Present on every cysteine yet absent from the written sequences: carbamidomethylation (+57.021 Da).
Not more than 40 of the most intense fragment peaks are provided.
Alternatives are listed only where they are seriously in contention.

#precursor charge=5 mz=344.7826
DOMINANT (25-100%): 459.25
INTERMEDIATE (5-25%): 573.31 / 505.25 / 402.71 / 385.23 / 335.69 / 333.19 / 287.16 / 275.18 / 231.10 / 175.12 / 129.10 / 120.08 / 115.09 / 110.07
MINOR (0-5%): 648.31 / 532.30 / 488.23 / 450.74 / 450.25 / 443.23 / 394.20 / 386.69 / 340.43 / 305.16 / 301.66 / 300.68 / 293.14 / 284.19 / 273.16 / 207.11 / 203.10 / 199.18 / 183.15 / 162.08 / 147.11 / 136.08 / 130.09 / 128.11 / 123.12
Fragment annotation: 175.12 = y_1 +R; 443.23 = b_7^2; 110.07 = imm H; 136.08 = imm Y
Proposed sequence: THRYVIDLMHHAAR
ID confidence: about even
Measured neutral mass: 1718.877 Da

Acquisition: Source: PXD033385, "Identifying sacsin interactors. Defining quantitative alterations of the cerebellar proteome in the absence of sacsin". Species in the dataset: Homo sapiens and Mus musculus. Conditions of this sample: strain: C57BL/6; material: cerebellum; genotype: Sacs knockout; extract: whole tissue lysate (8 M urea); method: Orbitrap Exploris 480. Digested with trypsin. Frag. method: HCD.